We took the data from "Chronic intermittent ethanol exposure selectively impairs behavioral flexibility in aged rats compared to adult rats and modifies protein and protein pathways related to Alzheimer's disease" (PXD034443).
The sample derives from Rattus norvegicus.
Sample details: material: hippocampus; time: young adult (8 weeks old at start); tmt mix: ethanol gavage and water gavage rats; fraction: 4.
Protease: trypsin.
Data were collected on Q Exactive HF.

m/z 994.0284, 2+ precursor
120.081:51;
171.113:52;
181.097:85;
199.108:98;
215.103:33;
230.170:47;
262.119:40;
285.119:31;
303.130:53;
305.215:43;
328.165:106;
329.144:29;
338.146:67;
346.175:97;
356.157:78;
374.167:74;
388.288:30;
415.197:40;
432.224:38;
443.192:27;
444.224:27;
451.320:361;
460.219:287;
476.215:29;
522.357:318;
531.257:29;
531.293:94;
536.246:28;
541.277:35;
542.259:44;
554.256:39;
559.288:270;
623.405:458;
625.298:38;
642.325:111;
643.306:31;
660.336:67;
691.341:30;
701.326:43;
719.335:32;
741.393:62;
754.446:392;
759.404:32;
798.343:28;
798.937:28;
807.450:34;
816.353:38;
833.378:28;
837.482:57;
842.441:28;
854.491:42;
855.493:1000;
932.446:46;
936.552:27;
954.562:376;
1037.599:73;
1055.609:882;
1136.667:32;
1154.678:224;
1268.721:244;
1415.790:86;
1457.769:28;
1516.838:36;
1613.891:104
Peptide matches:
  STGGAPTFNVTVTMTAK(tmtpro), probability 99%
Modified residues: a TMTpro tag on K17
Chemical formula: C80[13C]7H144N20[15N]2O28S
Calculated mass: 1986.0417 Da
Intensity explained: 85%
Bond coverage: 13 of 16
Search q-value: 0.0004
Taxon: Rattus norvegicus
Observed mass: 1986.042 Da
Labelled peaks:
451.320,y1
522.357,y2
623.405,y3
754.446,y4
855.493,y5
954.562,y6
1055.609,y7
1154.678,y8
1268.721,y9
1415.790,y10
1516.838,y11
1613.891,y12
807.450,y12²⁺
303.130,b4
374.167,b5
719.335,b8
833.378,b9
932.446,b10
837.482,y5-H2O
936.552,y6-H2O
1037.599,y7-H2O
1136.667,y8-H2O
798.937,y12-NH3²⁺
285.119,b4-H2O
356.157,b5-H2O
554.256,b7-H2O
701.326,b8-H2O
816.353,b9-NH3
346.175,a5
691.341,a8
171.113,internal PT-CO
181.097,internal PT-H2O
199.108,internal PT
262.119,internal FN
460.219,internal PTFN
559.288,internal PTFNV
660.336,internal PTFNVT
120.081,imm. F
305.215,tag ion